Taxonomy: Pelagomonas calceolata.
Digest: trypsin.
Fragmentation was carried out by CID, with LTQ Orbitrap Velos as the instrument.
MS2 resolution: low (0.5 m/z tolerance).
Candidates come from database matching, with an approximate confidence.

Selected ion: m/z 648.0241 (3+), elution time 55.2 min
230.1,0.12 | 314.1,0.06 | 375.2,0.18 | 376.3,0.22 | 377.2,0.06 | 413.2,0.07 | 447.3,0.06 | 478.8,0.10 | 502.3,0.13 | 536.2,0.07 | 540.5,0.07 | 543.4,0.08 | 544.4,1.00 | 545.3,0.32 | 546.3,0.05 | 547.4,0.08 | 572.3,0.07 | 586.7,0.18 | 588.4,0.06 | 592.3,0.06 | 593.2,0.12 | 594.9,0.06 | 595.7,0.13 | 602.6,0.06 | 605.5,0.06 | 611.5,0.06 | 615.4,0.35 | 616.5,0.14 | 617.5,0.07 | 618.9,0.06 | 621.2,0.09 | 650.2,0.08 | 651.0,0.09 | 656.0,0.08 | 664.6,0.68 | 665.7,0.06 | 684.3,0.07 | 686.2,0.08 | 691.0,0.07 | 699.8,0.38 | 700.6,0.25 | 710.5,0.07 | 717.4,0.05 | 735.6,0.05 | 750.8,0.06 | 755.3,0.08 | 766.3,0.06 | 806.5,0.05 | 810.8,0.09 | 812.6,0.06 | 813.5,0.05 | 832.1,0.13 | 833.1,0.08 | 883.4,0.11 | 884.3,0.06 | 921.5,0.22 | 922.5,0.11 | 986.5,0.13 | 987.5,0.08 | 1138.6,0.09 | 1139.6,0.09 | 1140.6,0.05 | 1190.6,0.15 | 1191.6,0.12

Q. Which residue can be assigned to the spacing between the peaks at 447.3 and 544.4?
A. The spacing of 97.1 matches proline (P), whose residue mass is 97.1.

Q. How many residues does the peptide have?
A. The peptide has 13 residues.

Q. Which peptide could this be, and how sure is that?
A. (tmt)-EWVLNDGFHAPAK(tmt)
Reliability: 0.99
Alternatives: none found

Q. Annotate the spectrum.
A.
m/z 376.3: y1
m/z 377.2: y1 isotope
m/z 447.3: y2
m/z 478.8: y7++
m/z 544.4: y3
m/z 593.2: y9++
m/z 595.7: b8++
m/z 615.4: y4
m/z 616.5: y4 isotope
m/z 650.2: y10++
m/z 664.6: b9++
m/z 699.8: b10++ or y11++
m/z 986.5: b6
m/z 987.5: b6 isotope
m/z 1190.6: b8
m/z 1191.6: b8 isotope